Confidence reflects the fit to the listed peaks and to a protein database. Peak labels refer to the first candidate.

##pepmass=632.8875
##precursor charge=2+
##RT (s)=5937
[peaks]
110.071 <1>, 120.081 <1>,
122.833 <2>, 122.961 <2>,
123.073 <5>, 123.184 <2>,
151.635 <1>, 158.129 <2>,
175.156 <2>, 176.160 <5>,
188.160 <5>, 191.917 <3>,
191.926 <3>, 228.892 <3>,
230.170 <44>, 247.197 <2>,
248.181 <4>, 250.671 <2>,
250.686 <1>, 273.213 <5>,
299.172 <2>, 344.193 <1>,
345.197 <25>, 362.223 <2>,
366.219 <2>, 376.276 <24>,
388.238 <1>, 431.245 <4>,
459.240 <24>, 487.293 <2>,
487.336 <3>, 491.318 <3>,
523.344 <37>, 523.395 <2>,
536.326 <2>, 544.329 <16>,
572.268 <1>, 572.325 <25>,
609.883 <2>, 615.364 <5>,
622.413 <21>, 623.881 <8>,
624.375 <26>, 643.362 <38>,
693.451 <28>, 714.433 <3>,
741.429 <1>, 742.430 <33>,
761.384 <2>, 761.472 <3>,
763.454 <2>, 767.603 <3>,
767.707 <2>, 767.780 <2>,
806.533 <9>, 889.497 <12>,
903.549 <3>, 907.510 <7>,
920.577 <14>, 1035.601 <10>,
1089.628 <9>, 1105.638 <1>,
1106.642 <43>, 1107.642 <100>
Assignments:
  120.081 imm(F)
  230.170 whole tag
  299.172 internal NLA
  345.197 b1
  376.276 y1
  431.245 a2
  459.240 b2
  523.344 y2
  544.329 a3
  572.325 b3
  615.364 a4
  622.413 y3
  623.881 precursor-H2O(2+)
  624.375 precursor-NH3(2+)
  643.362 b4
  693.451 y4
  714.433 a5
  742.430 b5
  806.533 y5
  889.497 b6
  903.549 y6-NH3
  920.577 y6
Top candidate: [TMT6plex]-DNLAVFK[TMT6plex], probability 99%
Modified residues: a TMT 6/10/11-plex tag on the N-terminus and a TMT 6/10/11-plex tag on K7; Monoisotopic mass: 1263.7593 Da; Error: +0.9 ppm; Neutral mass: 1263.760 Da; Order taken from the database: none

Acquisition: The analysed material came from Lacticaseibacillus rhamnosus. Conditions of this sample: strain: BS-Pro-8 (KCTC 15876BP); material: bacterial vesicles (extracellular vesicles and cell-derived vesicles, pooled); method: TMT 6-plex, nano-LC C18, Orbitrap Exploris 480; tmt channels: extracellular vesicles and cell-derived vesicles. The proteins had been digested by trypsin. Fragmentation was carried out by HCD.